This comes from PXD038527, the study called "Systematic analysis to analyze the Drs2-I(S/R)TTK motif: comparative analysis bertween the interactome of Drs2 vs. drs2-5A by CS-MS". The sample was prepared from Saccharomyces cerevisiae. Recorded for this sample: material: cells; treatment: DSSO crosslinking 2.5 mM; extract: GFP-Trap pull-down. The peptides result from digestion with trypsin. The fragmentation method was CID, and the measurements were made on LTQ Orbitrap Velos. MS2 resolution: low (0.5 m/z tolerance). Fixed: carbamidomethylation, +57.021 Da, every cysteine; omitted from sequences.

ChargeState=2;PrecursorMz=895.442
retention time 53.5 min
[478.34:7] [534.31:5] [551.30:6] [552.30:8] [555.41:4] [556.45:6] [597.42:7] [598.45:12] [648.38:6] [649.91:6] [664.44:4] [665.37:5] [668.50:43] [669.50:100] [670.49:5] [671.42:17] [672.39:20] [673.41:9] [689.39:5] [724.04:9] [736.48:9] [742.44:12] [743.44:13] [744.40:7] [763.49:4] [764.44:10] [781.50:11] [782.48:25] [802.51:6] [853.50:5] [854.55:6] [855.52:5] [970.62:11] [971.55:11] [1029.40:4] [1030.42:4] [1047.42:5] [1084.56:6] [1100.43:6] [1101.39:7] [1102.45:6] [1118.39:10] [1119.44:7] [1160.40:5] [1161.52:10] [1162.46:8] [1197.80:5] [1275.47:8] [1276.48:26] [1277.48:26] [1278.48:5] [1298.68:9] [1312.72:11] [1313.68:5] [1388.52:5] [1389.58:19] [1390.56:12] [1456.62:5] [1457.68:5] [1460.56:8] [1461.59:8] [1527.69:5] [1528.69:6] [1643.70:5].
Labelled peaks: a6 at 672.39; b11 at 1312.72; b8 at 971.55; y13^2+ at 781.50; y12^2+ at 724.04; y4 at 478.34; b9 at 1084.56; y7-NH3 at 802.51; b11 M+1 at 1313.68; b14 at 1643.70; y6-NH3 at 689.39
Putative peptide: NNDIQDRDLIDSLMK - probable
PTMs: none
Formula: C73H124N22O28S
Matched intensity: 14%
Bond coverage: 6 of 14
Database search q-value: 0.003
Protein's organism: Saccharomyces cerevisiae
Precursor neutral mass: 1788.869 Da